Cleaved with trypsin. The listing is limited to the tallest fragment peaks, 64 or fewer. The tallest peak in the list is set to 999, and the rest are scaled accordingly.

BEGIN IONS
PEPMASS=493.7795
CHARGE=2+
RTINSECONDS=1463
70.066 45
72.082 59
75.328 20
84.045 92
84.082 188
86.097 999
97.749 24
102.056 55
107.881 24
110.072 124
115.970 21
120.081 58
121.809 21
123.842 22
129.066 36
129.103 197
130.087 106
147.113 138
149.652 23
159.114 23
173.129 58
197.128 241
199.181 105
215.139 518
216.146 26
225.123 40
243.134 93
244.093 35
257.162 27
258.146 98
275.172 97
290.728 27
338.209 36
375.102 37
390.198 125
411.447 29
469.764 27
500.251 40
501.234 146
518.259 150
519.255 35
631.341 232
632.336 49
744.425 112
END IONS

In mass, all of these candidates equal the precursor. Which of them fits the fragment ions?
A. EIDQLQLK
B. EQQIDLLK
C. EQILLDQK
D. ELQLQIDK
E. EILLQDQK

Selected: E, EILLQDQK.

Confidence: 99%
Assignments: [(147.113, "y1"), (275.172, "y2"), (390.198, "y3"), (518.259, "y4"), (631.341, "y5"), (744.425, "y6"), (243.134, "b2"), (129.103, "y1-H2O"), (130.087, "y1-NH3"), (257.162, "y2-H2O"), (258.146, "y2-NH3"), (500.251, "y4-H2O"), (501.234, "y4-NH3"), (225.123, "b2-H2O"), (338.209, "b3-H2O"), (102.056, "a1"), (215.139, "a2"), (244.093, "internal QD"), (84.045, "imm(E-H2O)"), (84.082, "imm(K-NH3)"), (86.097, "imm(L/I)")]